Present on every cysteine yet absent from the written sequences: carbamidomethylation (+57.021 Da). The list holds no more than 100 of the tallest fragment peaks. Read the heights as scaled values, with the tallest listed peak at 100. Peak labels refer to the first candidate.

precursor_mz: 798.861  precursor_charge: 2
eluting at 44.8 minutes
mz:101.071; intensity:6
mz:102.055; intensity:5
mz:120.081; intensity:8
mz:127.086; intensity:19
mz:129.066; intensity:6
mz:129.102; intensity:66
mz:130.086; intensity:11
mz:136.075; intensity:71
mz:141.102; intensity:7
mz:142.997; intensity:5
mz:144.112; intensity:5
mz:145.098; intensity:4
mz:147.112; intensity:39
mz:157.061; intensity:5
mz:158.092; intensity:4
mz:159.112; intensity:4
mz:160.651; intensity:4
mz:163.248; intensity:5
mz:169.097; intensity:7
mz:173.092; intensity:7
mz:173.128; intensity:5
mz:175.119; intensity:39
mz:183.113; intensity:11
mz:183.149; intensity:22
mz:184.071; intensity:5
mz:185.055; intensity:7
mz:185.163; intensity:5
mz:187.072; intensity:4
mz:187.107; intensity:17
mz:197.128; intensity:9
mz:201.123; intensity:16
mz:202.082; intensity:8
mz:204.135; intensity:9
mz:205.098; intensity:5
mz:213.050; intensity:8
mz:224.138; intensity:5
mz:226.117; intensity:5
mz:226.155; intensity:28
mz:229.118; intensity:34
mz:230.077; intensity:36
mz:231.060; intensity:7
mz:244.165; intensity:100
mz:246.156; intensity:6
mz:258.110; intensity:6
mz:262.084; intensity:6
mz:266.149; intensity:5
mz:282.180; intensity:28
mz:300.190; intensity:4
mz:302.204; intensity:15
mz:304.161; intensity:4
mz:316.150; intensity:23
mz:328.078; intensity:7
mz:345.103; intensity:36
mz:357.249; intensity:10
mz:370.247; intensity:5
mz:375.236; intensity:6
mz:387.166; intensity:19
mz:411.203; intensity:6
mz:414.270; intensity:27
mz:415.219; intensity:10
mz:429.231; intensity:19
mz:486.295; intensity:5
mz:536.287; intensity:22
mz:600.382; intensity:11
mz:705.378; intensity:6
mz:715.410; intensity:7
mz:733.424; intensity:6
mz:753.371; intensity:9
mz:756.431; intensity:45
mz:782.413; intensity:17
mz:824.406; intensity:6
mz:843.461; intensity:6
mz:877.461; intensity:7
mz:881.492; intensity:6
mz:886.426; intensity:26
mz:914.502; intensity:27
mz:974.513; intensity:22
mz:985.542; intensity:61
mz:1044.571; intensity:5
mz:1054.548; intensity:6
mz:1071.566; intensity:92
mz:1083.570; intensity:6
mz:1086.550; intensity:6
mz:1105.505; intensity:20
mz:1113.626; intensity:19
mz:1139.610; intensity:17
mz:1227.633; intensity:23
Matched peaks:
| m/z | ion |
|---|---|
| 147.112 | y1 |
| 244.165 | y2 |
| 357.249 | y3 |
| 486.295 | y4 |
| 230.077 | b2 |
| 345.103 | b3 |
| 129.102 | y1-H2O |
| 130.086 | y1-NH3 |
| 226.155 | y2-H2O |
| 1044.571 | y9-CH4SO |
| 213.050 | b2-NH3 |
| 328.078 | b3-NH3 |
| 202.082 | a2 |
| 102.055 | imm. E |
| 136.075 | imm. Y |
Assignment: NDDGSYNM(ox)VVEIPK [very likely, 90%]
Modified residues: oxidation on M8
Molecular formula: C67H105N17O26S
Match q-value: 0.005
Protein: inorganic diphosphatase (PHATRDRAFT_14529, B7G529)
Protein's organism: Phaeodactylum tricornutum
Residues whose order the peaks leave open: N1-D2, G4-V10

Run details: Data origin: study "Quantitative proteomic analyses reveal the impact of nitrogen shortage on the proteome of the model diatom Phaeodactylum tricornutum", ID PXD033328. Material from Phaeodactylum tricornutum was analysed. The protease here was trypsin. Acquired on Q Exactive HF with HCD.